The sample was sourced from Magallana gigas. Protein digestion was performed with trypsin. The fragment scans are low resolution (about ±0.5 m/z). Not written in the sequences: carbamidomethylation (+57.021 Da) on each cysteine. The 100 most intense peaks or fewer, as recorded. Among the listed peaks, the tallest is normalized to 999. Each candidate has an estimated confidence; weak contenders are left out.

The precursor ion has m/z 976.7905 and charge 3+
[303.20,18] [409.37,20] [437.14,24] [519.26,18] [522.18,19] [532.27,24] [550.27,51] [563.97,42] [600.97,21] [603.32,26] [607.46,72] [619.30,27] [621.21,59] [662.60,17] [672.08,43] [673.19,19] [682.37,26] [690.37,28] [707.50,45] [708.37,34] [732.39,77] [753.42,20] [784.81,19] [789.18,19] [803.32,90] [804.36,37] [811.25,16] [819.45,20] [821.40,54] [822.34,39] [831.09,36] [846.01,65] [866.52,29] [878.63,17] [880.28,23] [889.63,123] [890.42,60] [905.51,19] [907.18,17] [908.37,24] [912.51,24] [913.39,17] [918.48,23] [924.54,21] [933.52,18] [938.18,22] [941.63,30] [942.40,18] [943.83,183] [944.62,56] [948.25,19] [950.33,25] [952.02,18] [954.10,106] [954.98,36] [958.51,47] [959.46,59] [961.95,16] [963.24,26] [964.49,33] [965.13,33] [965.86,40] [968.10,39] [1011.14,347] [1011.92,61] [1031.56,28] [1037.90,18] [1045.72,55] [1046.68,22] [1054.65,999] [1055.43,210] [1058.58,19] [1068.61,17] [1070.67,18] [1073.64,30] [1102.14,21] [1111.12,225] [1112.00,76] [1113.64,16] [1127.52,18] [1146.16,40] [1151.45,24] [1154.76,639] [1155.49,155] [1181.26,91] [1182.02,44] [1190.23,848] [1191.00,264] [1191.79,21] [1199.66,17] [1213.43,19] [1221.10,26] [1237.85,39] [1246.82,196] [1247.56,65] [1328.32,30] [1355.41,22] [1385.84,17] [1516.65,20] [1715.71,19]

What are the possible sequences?
#1 ASDYIASLSNESNYAESPYLAYTDKR	99%

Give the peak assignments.
b4 at 437.14, b5-H2O at 532.27, b5 at 550.27, b6-H2O at 603.32, y10^2 at 607.46, b6 at 621.21, y5 at 682.37, b7-H2O at 690.37, y12^2 at 707.50, y6 at 753.42, b8-H2O at 803.32, b8-H2O+i at 804.36, b8 at 821.40, y14^2 at 846.01, y7 at 866.52, y15^2 at 889.63, b9 at 908.37, y16^2 at 954.10, y17^2 at 1011.14, y18^2 at 1054.65, y19^2 at 1111.12, b11 at 1151.45, y20^2 at 1154.76, y21-H2O^2 at 1181.26, y21^2 at 1190.23, y22^2 at 1246.82, y23^2 at 1328.32, b16 at 1715.71

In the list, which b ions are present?
b4, b5, b6, b8, b9, b11 and b16.